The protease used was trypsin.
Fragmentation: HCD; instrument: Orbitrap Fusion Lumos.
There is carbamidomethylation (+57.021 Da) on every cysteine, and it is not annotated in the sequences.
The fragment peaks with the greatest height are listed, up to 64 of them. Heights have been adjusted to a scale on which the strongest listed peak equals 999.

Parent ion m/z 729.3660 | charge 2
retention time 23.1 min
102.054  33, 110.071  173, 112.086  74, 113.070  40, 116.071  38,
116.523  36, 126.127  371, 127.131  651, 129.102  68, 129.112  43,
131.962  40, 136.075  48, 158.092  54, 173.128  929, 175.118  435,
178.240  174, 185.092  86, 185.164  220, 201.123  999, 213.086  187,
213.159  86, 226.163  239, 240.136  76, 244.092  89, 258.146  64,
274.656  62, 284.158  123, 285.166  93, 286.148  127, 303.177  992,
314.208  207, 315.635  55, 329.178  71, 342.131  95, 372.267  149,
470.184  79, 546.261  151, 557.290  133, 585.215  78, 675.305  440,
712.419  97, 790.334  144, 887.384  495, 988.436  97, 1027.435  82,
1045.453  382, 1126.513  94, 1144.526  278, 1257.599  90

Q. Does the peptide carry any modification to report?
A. No modifications to list.

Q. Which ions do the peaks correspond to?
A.
175.118 y1 +R
303.177 y2 +Q
546.261 y4 +QD
675.305 y5 +E
790.334 y6 +D
887.384 y7 +P
988.436 y8 +T
1045.453 y9 +G
1144.526 y10 +V
1257.599 y11 +I
201.123 b2 +TV
314.208 b3 +I
158.092 y1-NH3
285.166 y2-H2O
286.148 y2-NH3
1027.435 y9-H2O
1126.513 y10-H2O
173.128 a2
185.092 int PD-CO
185.164 int VI-CO
213.086 int PD
213.159 int VI
240.136 int VGT-H2O
244.092 int QD
258.146 int VGT
342.131 int PDE
470.184 int PDEQ
585.215 int PDEQD
102.054 imm E
112.086 imm R-NH3
129.112 imm R

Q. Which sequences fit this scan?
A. TVIVGTPDEQDQR - secure

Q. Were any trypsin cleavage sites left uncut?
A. None were missed.